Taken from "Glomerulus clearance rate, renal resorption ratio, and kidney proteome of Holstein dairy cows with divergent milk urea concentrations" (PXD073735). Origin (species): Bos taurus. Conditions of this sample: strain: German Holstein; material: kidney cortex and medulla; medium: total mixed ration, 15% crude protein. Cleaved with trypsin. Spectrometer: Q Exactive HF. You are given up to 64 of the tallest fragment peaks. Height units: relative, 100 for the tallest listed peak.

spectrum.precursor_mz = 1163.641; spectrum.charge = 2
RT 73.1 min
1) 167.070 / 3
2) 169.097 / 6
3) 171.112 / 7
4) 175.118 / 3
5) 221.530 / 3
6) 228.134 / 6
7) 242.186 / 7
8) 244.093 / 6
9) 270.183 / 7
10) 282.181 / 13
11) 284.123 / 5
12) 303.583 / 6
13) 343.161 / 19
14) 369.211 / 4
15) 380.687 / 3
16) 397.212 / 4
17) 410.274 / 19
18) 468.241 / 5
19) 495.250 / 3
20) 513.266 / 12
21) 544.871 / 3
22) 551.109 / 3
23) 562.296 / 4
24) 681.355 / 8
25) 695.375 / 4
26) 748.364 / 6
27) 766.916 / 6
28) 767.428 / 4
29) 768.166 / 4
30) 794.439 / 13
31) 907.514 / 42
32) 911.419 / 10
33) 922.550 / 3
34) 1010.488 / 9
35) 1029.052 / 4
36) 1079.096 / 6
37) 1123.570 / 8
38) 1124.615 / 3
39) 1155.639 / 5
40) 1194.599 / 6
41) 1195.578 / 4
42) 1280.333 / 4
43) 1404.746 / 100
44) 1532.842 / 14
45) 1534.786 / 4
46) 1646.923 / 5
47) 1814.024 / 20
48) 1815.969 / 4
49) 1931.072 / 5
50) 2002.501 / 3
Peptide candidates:
  AVVQDPALKPLALVYGEATSQR [0.99]
Modifications: none; Backbone bonds with an ion: 13 of 21; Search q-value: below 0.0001
Fragment assignments: y13+ (1404.746), y17++ (907.514), y17+ (1814.024), int PALK (410.274), int VQD (343.161), y14+ (1532.842), int PAL (282.181), b8+ (794.439), b5+ (513.266), y8+ (911.419), y9+ (1010.488), b7+ (681.355), y10+ (1123.570), a3+ (242.186), b2+ (171.112), b3+ (270.183), int QD (244.093), y14++ (766.916), int PA (169.097), y7+ (748.364), y11+ (1194.599), int VQ (228.134), int DPA (284.123), y5+ (562.296), y19++ (1029.052), b5-H2O+ (495.250), y1+ (175.118)